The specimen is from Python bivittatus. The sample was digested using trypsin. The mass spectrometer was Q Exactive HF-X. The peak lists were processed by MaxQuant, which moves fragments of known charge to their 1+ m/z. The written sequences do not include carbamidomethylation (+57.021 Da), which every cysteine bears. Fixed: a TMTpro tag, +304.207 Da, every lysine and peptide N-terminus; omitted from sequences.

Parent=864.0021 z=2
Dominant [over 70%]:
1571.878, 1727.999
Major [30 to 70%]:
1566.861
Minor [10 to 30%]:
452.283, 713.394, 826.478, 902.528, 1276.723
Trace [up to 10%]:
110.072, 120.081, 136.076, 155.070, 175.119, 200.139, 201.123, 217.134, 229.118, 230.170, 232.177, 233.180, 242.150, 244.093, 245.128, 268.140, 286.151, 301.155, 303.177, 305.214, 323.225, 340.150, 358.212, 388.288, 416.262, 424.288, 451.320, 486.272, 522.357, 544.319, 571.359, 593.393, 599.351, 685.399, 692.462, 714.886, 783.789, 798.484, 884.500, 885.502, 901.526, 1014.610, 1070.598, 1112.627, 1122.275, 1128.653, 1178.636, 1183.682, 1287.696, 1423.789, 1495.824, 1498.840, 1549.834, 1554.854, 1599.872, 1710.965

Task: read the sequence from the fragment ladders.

Precursor at m/z 864.0021 and 2+, hence neutral mass 1725.990 Da.

y ladder (C-terminus first), start = water + proton (19.018):
y1 175.119: +156.101 = R
y2 303.177: +128.058 = Q
y3 416.262: +113.085 = L/I
y4 544.319: +128.057 = Q
y? 901.526: +357.207 = unidentified residues
y? 1014.610: +113.084 = L/I
y? 1128.653: +114.043 = N
Intact peptide (MH+) less the final y ion: 598.34 = maybe F + F, after taking off the terminal +304.21

b series, reading in from the N-terminus, initial value a proton (1.007):
b1 452.283: +451.276 = F with the terminal +304.21
b2 599.351: +147.068 = F
b3 713.394: +114.043 = N
b4 826.478: +113.084 = L/I
b6 1070.598: +244.120 = a gap, perhaps F + P, or L/I + M
b7 1183.682: +113.084 = L/I

Sequence with mass gaps: FFNL[244.120]LQLQR. Each L may be isoleucine.

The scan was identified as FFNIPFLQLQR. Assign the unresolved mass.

Gap 244.120 -> PF (244.121)
Calculated mass 1725.989 Da; observed 1725.990 Da.

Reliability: 99%
Explained peaks: imm F (120.08) | y1 (175.12) | y2-17 (286.15) | y2 (303.18) | whole tag (305.21) | internal-IPF (358.21) | y3 (416.26) | a1 (424.29) | b1 (452.28) | internal-PFLQ (486.27) | y4 (544.32) | a2 (571.36) | b2 (599.35) | a3 (685.40) | b3 (713.39) | a4 (798.48) | b4 (826.48) | y7-17 (884.50) | y7-17 M+1 (885.50) | y7 (901.53) | y8 (1014.61) | b6 (1070.60) | y9 (1128.65) | b7 (1183.68)